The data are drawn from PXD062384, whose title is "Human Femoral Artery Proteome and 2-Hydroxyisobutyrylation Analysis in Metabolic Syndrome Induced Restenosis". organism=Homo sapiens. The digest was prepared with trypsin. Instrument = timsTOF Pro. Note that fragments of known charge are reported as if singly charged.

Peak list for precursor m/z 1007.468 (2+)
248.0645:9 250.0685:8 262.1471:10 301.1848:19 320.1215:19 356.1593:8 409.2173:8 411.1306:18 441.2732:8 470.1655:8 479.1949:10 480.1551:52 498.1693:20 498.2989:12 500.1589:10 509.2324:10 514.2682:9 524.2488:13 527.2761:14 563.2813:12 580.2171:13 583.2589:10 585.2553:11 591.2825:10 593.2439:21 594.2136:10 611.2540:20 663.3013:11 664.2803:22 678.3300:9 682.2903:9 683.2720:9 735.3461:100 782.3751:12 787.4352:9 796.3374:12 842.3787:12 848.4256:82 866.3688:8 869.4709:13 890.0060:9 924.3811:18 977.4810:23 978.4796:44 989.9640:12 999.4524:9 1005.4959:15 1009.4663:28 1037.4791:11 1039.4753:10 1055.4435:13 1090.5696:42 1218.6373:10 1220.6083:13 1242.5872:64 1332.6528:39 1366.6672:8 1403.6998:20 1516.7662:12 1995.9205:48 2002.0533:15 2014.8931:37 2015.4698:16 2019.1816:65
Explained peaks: {"262.15": "y2", "409.22": "y3", "524.25": "y4", "735.35": "y6", "848.43": "y7", "977.48": "y8", "1090.57": "y9", "1218.64": "y10", "1332.65": "y11", "1403.70": "y12", "1516.77": "y13", "411.13": "b3", "498.17": "b4", "611.25": "b5", "682.29": "b6", "796.34": "b7", "924.38": "b8", "1037.48": "b9", "480.16": "b4-18", "593.24": "b5-18", "664.28": "b6-18", "583.26": "a5"}
Rank 1: SC(+57.02)YSLANQLELNPDFSR
Assignment confidence: high, 99%
Next best: n/a
Mods: carbamidomethylation on C2 | Formula: C86H132N24O30S | Theoretical neutral mass: 2012.9262 Da | Backbone bonds with an ion: 12 of 16 | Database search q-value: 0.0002 | Source protein: Glycogen debranching enzyme (AGL, P35573) | Position in protein: 171-187 | Organism: Homo sapiens | Neutral mass: 2012.921 Da | Order not shown by the fragments: S1-Y3, N12-P13, S16-R17